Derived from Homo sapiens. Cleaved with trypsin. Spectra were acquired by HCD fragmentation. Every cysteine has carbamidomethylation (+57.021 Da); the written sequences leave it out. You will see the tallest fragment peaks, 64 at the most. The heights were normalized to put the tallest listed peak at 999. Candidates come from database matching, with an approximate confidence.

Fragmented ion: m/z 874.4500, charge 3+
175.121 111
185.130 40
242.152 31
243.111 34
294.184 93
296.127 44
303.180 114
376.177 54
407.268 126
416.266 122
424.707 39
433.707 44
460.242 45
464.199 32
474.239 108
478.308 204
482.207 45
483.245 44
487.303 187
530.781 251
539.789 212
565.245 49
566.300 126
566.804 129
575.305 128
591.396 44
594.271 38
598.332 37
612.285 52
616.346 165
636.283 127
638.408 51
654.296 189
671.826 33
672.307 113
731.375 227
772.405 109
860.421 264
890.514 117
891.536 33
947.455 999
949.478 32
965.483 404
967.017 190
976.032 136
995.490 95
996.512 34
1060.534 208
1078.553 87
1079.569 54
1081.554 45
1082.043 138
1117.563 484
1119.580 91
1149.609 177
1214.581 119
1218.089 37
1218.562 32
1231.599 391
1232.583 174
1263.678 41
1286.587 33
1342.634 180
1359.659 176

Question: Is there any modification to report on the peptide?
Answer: Yes. To be listed: acetylation on the N-terminus.

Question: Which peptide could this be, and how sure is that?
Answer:
- (ac)-SPSWTAPPVIALQNGLSEDEALQR: 99%

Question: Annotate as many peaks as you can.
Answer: 175.121 y1; 185.130 int(IA); 242.152 int(LQ); 243.111 int(QN); 294.184 int(PPV); 296.127 b3-H2O; 303.180 y2; 407.268 int(PPVI); 416.266 y3; 478.308 int(PPVIA); 482.207 b4-H2O; 487.303 y4; 530.781 y9²⁺; 591.396 int(PPVIAL); 598.332 y5-H2O; 616.346 y5; 654.296 b6-H2O; 671.826 y12-NH3²⁺; 672.307 b6; 731.375 y6; 772.405 y14²⁺; 860.421 y7; 947.455 y8; 965.483 b9; 967.017 y18-NH3²⁺; 1060.534 y9; 1078.553 b10; 1117.563 y10; 1149.609 b11; 1214.581 y11-NH3; 1231.599 y11; 1342.634 y12-NH3; 1359.659 y12

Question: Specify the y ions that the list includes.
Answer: y1, y2, y3, y4, y5, y6, y7, y8, y9, y10, y11, y12 and y14.

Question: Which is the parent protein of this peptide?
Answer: AN1-type zinc finger protein 2B (ZFAND2B, Q8WV99), residues 181 to 204.

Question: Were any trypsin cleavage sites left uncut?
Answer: Missed sites: 0.

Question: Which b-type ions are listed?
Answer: b6, b9, b10 and b11.